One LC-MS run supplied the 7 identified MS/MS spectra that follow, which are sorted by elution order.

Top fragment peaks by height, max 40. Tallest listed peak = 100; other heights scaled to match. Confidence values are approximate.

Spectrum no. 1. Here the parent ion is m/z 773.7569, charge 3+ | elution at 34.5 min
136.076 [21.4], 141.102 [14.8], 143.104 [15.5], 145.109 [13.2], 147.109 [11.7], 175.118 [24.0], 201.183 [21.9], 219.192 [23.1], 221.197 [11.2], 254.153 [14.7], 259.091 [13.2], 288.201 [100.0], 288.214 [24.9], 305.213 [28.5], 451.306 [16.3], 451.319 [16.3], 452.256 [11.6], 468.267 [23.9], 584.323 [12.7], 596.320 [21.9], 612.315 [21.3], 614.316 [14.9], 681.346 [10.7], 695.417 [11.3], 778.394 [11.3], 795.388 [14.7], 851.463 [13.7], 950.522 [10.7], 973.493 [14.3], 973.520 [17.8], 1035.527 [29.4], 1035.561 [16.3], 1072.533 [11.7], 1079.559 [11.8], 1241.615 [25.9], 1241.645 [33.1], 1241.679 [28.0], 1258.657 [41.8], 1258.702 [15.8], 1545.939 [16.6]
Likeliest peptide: [+304.2054]-M[+15.9949]LLDAGGGIVVTNDGNAILR
Estimated probability: 90%
Mods: an iTRAQ 8-plex tag on the N-terminus and oxidation on M1; Molecular formula: C92[13C]7H171N28[15N]O32S; Theoretical neutral mass: 2318.2571 Da; Precursor mass error: -3.5 ppm; Observed mass: 2318.249 Da
Explained peaks:
136.076 [21.4] <?>, 141.102 [14.8] <?>, 143.104 [15.5] <?>, 145.109 [13.2] <?>, 147.109 [11.7] <?>, 175.118 [24.0] <y1>, 201.183 [21.9] <?>, 219.192 [23.1] <?>, 221.197 [11.2] <?>, 254.153 [14.7] <?>, 259.091 [13.2] <?>, 288.201 [100.0] <y2>, 288.214 [24.9] <?>, 305.213 [28.5] <cleaved tag>, 451.306 [16.3] <?>, 451.319 [16.3] <?>, 452.256 [11.6] <b1>, 468.267 [23.9] <?>, 584.323 [12.7] <?>, 596.320 [21.9] <?>, 612.315 [21.3] <?>, 614.316 [14.9] <?>, 681.346 [10.7] <?>, 695.417 [11.3] <?>, 778.394 [11.3] <?>, 795.388 [14.7] <?>, 851.463 [13.7] <?>, 950.522 [10.7] <?>, 973.493 [14.3] <y9>, 973.520 [17.8] <?>, 1035.527 [29.4] <?>, 1035.561 [16.3] <b8>, 1072.533 [11.7] <?>, 1079.559 [11.8] <?>, 1241.615 [25.9] <?>, 1241.645 [33.1] <?>, 1241.679 [28.0] <?>, 1258.657 [41.8] <?>, 1258.702 [15.8] <?>, 1545.939 [16.6] <?>

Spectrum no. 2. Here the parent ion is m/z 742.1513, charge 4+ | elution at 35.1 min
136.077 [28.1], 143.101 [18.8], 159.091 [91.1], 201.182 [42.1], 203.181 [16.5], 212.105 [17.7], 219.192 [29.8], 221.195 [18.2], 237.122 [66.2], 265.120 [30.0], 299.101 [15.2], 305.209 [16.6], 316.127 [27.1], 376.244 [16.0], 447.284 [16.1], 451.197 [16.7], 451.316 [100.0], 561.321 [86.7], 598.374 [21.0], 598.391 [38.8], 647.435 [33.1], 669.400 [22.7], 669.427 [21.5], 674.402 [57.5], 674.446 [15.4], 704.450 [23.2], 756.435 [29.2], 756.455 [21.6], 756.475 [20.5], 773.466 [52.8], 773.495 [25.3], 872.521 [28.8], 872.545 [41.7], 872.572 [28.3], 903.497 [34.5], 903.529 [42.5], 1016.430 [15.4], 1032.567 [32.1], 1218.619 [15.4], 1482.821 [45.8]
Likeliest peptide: [+304.2054]-AANLVVPNLGMEATSDVTSSGPVK[+304.2054]
Estimated probability: 90%
Mods: an iTRAQ 8-plex tag on the N-terminus and an iTRAQ 8-plex tag on K24; Molecular formula: C114[13C]14H217N33[15N]2O42S; Theoretical neutral mass: 2964.6051 Da; Precursor mass error: -9.8 ppm; Protein match: Pru domain-containing protein (Ahy_B03g064552, A0A444ZZT1); Protein positions: 170-193; Observed mass: 2964.576 Da
Explained peaks:
136.077 [28.1] <?>, 143.101 [18.8] <?>, 159.091 [91.1] <?>, 201.182 [42.1] <?>, 203.181 [16.5] <?>, 212.105 [17.7] <?>, 219.192 [29.8] <?>, 221.195 [18.2] <?>, 237.122 [66.2] <?>, 265.120 [30.0] <?>, 299.101 [15.2] <?>, 305.209 [16.6] <cleaved tag>, 316.127 [27.1] <?>, 376.244 [16.0] <b1>, 447.284 [16.1] <b2>, 451.197 [16.7] <?>, 451.316 [100.0] <y1>, 561.321 [86.7] <b3>, 598.374 [21.0] <?>, 598.391 [38.8] <?>, 647.435 [33.1] <y3>, 669.400 [22.7] <?>, 669.427 [21.5] <?>, 674.402 [57.5] <b4>, 674.446 [15.4] <?>, 704.450 [23.2] <y4>, 756.435 [29.2] <?>, 756.455 [21.6] <b5-NH3>, 756.475 [20.5] <?>, 773.466 [52.8] <?>, 773.495 [25.3] <b5>, 872.521 [28.8] <?>, 872.545 [41.7] <b6>, 872.572 [28.3] <?>, 903.497 [34.5] <?>, 903.529 [42.5] <?>, 1016.430 [15.4] <?>, 1032.567 [32.1] <?>, 1218.619 [15.4] <?>, 1482.821 [45.8] <?>

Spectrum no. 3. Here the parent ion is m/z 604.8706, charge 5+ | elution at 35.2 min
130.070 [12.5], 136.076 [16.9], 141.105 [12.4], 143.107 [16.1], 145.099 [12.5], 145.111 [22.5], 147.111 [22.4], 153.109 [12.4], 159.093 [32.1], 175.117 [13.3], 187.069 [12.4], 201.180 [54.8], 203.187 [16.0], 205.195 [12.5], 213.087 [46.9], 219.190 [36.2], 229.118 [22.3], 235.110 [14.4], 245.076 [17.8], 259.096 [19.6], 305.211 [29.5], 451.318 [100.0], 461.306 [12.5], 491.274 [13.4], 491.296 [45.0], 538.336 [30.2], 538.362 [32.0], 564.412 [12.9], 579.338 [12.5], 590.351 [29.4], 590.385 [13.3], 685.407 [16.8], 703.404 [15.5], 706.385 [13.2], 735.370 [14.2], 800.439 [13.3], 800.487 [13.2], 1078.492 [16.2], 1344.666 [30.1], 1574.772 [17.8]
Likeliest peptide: [+304.2054]-WVDEDEEEGAGEPDLGGMDFSK[+304.2054]
Estimated probability: 90%
Mods: an iTRAQ 8-plex tag on the N-terminus and an iTRAQ 8-plex tag on K22; Molecular formula: C116[13C]14H194N30[15N]2O48S; Theoretical neutral mass: 3019.3854 Da; Precursor mass error: -22.8 ppm; Observed mass: 3019.317 Da
Explained peaks:
130.070 [12.5] <?>, 136.076 [16.9] <?>, 141.105 [12.4] <?>, 143.107 [16.1] <?>, 145.099 [12.5] <?>, 145.111 [22.5] <?>, 147.111 [22.4] <?>, 153.109 [12.4] <?>, 159.093 [32.1] <W immonium>, 175.117 [13.3] <?>, 187.069 [12.4] <?>, 201.180 [54.8] <?>, 203.187 [16.0] <?>, 205.195 [12.5] <?>, 213.087 [46.9] <?>, 219.190 [36.2] <?>, 229.118 [22.3] <?>, 235.110 [14.4] <?>, 245.076 [17.8] <?>, 259.096 [19.6] <?>, 305.211 [29.5] <cleaved tag>, 451.318 [100.0] <y1>, 461.306 [12.5] <?>, 491.274 [13.4] <?>, 491.296 [45.0] <b1>, 538.336 [30.2] <y2>, 538.362 [32.0] <?>, 564.412 [12.9] <?>, 579.338 [12.5] <?>, 590.351 [29.4] <b2>, 590.385 [13.3] <?>, 685.407 [16.8] <y3>, 703.404 [15.5] <?>, 706.385 [13.2] <?>, 735.370 [14.2] <?>, 800.439 [13.3] <y4>, 800.487 [13.2] <?>, 1078.492 [16.2] <b6>, 1344.666 [30.1] <?>, 1574.772 [17.8] <?>

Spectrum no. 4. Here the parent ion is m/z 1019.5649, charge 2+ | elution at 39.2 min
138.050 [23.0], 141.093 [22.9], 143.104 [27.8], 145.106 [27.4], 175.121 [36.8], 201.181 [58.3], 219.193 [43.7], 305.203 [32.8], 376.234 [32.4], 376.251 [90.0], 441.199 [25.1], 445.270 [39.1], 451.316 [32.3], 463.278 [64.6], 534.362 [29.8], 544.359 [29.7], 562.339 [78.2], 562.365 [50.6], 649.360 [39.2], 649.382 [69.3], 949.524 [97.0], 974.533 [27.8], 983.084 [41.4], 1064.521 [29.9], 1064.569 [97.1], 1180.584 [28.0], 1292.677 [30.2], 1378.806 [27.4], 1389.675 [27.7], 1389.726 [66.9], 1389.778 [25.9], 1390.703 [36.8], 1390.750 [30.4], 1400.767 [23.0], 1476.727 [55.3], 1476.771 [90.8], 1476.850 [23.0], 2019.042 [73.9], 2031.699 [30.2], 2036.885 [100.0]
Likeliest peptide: [+304.2054]-ASVSPLDDLSSLSLSSR
Estimated probability: 99%
Mods: an iTRAQ 8-plex tag on the N-terminus; Molecular formula: C79[13C]7H148N23[15N]O32; Theoretical neutral mass: 2037.0897 Da; Precursor mass error: +12.5 ppm; Observed mass: 2037.115 Da
Explained peaks:
138.050 [23.0] <?>, 141.093 [22.9] <?>, 143.104 [27.8] <?>, 145.106 [27.4] <?>, 175.121 [36.8] <y1>, 201.181 [58.3] <?>, 219.193 [43.7] <?>, 305.203 [32.8] <?>, 376.234 [32.4] <?>, 376.251 [90.0] <b1>, 441.199 [25.1] <int PLDD>, 445.270 [39.1] <b2-H2O>, 451.316 [32.3] <?>, 463.278 [64.6] <b2>, 534.362 [29.8] <a3>, 544.359 [29.7] <?>, 562.339 [78.2] <b3>, 562.365 [50.6] <?>, 649.360 [39.2] <?>, 649.382 [69.3] <b4>, 949.524 [97.0] <y9>, 974.533 [27.8] <b7>, 983.084 [41.4] <?>, 1064.521 [29.9] <?>, 1064.569 [97.1] <y10>, 1180.584 [28.0] <?>, 1292.677 [30.2] <y12>, 1378.806 [27.4] <?>, 1389.675 [27.7] <?>, 1389.726 [66.9] <y13>, 1389.778 [25.9] <?>, 1390.703 [36.8] <?>, 1390.750 [30.4] <?>, 1400.767 [23.0] <?>, 1476.727 [55.3] <?>, 1476.771 [90.8] <y14>, 1476.850 [23.0] <?>, 2019.042 [73.9] <?>, 2031.699 [30.2] <?>, 2036.885 [100.0] <?>

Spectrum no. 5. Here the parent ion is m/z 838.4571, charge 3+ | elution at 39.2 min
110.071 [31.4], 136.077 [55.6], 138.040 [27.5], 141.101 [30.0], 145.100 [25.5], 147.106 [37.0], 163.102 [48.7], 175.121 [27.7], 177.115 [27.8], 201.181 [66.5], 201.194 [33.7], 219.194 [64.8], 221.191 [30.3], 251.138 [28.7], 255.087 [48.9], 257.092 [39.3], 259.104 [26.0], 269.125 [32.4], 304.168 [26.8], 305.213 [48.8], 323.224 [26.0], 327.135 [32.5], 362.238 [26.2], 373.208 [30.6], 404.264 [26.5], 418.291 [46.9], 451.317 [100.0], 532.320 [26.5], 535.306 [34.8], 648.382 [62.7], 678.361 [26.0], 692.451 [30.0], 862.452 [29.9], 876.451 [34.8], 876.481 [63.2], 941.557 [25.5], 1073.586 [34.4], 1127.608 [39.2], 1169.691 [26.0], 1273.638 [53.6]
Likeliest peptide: [+304.2054]-TELPMPDNALFC[+57.0215]GALQK[+304.2054]
Estimated probability: 90%
Mods: an iTRAQ 8-plex tag on the N-terminus, carbamidomethylation on C12 and an iTRAQ 8-plex tag on K17; Molecular formula: C97[13C]14H181N27[15N]2O32S2; Theoretical neutral mass: 2512.3279 Da; Precursor mass error: +8.6 ppm; Protein match: Monocopper oxidase-like protein (Ahy_A01g002755, A0A445ERA8); Protein positions: 543-559; Observed mass: 2512.349 Da
Explained peaks:
110.071 [31.4] <?>, 136.077 [55.6] <?>, 138.040 [27.5] <?>, 141.101 [30.0] <?>, 145.100 [25.5] <?>, 147.106 [37.0] <?>, 163.102 [48.7] <?>, 175.121 [27.7] <?>, 177.115 [27.8] <?>, 201.181 [66.5] <?>, 201.194 [33.7] <?>, 219.194 [64.8] <?>, 221.191 [30.3] <?>, 251.138 [28.7] <?>, 255.087 [48.9] <?>, 257.092 [39.3] <?>, 259.104 [26.0] <?>, 269.125 [32.4] <?>, 304.168 [26.8] <?>, 305.213 [48.8] <cleaved tag>, 323.224 [26.0] <?>, 327.135 [32.5] <?>, 362.238 [26.2] <?>, 373.208 [30.6] <?>, 404.264 [26.5] <?>, 418.291 [46.9] <?>, 451.317 [100.0] <y1>, 532.320 [26.5] <?>, 535.306 [34.8] <b2>, 648.382 [62.7] <b3>, 678.361 [26.0] <?>, 692.451 [30.0] <y3>, 862.452 [29.9] <?>, 876.451 [34.8] <y13-NH3++>, 876.481 [63.2] <b5>, 941.557 [25.5] <?>, 1073.586 [34.4] <?>, 1127.608 [39.2] <y7>, 1169.691 [26.0] <?>, 1273.638 [53.6] <b9>

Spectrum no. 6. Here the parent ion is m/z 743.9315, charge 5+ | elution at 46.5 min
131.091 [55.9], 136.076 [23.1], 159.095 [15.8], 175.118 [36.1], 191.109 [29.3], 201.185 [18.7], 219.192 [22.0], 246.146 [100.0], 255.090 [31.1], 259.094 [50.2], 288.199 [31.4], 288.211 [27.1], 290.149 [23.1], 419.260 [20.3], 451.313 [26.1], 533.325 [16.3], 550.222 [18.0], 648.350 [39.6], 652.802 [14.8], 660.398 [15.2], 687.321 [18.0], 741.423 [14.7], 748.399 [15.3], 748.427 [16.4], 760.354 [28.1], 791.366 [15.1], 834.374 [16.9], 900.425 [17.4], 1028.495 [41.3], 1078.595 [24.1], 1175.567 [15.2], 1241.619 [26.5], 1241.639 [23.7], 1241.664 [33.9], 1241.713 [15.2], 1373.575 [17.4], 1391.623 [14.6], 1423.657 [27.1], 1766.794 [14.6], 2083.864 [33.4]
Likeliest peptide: [+304.2054]-LDDHDQFESAGLDDSVEDVRDFDQIMEDR
Estimated probability: 99%
Mods: an iTRAQ 8-plex tag on the N-terminus; Molecular formula: C148[13C]7H235N42[15N]O61S; Theoretical neutral mass: 3714.6534 Da; Precursor mass error: -8.7 ppm; Observed mass: 3714.621 Da
Explained peaks:
131.091 [55.9] <?>, 136.076 [23.1] <?>, 159.095 [15.8] <?>, 175.118 [36.1] <y1>, 191.109 [29.3] <?>, 201.185 [18.7] <?>, 219.192 [22.0] <?>, 246.146 [100.0] <?>, 255.090 [31.1] <?>, 259.094 [50.2] <?>, 288.199 [31.4] <?>, 288.211 [27.1] <?>, 290.149 [23.1] <y2>, 419.260 [20.3] <?>, 451.313 [26.1] <?>, 533.325 [16.3] <b2>, 550.222 [18.0] <y4>, 648.350 [39.6] <b3>, 652.802 [14.8] <b8++>, 660.398 [15.2] <?>, 687.321 [18.0] <b9-H2O++>, 741.423 [14.7] <?>, 748.399 [15.3] <?>, 748.427 [16.4] <?>, 760.354 [28.1] <b11++>, 791.366 [15.1] <y6>, 834.374 [16.9] <y13++>, 900.425 [17.4] <b5>, 1028.495 [41.3] <b6>, 1078.595 [24.1] <?>, 1175.567 [15.2] <b7>, 1241.619 [26.5] <?>, 1241.639 [23.7] <?>, 1241.664 [33.9] <?>, 1241.713 [15.2] <?>, 1373.575 [17.4] <?>, 1391.623 [14.6] <b9>, 1423.657 [27.1] <y11>, 1766.794 [14.6] <y14>, 2083.864 [33.4] <y17>

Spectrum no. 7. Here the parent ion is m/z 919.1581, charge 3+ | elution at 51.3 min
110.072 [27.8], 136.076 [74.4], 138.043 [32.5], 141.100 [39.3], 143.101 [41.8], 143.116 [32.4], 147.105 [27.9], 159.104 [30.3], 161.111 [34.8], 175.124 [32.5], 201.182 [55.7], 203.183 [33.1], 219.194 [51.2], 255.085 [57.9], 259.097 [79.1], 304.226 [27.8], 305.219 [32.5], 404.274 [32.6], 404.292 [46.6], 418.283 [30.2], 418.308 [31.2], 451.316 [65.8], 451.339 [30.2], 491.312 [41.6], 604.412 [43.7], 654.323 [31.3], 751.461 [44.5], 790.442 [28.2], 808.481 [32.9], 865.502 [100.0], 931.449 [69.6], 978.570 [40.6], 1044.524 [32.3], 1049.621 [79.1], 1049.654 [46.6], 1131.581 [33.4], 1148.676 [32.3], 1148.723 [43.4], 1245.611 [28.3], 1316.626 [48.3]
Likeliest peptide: [+304.2054]-VSIFGGLAVYGAANSLYNVEGGHR
Estimated probability: 99%
Mods: an iTRAQ 8-plex tag on the N-terminus; Molecular formula: C117[13C]7H191N34[15N]O36; Theoretical neutral mass: 2754.4396 Da; Precursor mass error: +4.7 ppm; Observed mass: 2754.452 Da
Explained peaks:
110.072 [27.8] <H immonium>, 136.076 [74.4] <Y immonium>, 138.043 [32.5] <?>, 141.100 [39.3] <?>, 143.101 [41.8] <?>, 143.116 [32.4] <?>, 147.105 [27.9] <?>, 159.104 [30.3] <?>, 161.111 [34.8] <?>, 175.124 [32.5] <?>, 201.182 [55.7] <?>, 203.183 [33.1] <?>, 219.194 [51.2] <?>, 255.085 [57.9] <?>, 259.097 [79.1] <?>, 304.226 [27.8] <?>, 305.219 [32.5] <?>, 404.274 [32.6] <b1>, 404.292 [46.6] <?>, 418.283 [30.2] <?>, 418.308 [31.2] <?>, 451.316 [65.8] <?>, 451.339 [30.2] <?>, 491.312 [41.6] <b2>, 604.412 [43.7] <?>, 654.323 [31.3] <y6>, 751.461 [44.5] <b4>, 790.442 [28.2] <?>, 808.481 [32.9] <b5>, 865.502 [100.0] <b6>, 931.449 [69.6] <y8>, 978.570 [40.6] <b7>, 1044.524 [32.3] <y9>, 1049.621 [79.1] <b8>, 1049.654 [46.6] <?>, 1131.581 [33.4] <?>, 1148.676 [32.3] <b9>, 1148.723 [43.4] <?>, 1245.611 [28.3] <y11>, 1316.626 [48.3] <y12>

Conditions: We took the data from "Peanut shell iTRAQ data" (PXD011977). Source organism: Arachis hypogaea. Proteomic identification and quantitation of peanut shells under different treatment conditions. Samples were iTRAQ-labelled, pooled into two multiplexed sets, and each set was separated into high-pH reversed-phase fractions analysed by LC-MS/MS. Sample details: run type: fraction series; material: shell; extract: high-pH reversed-phase peptide fraction; itraq channels: mixed treatment conditions. Proteins were cut into peptides with trypsin. The instrument in this experiment was TripleTOF 5600.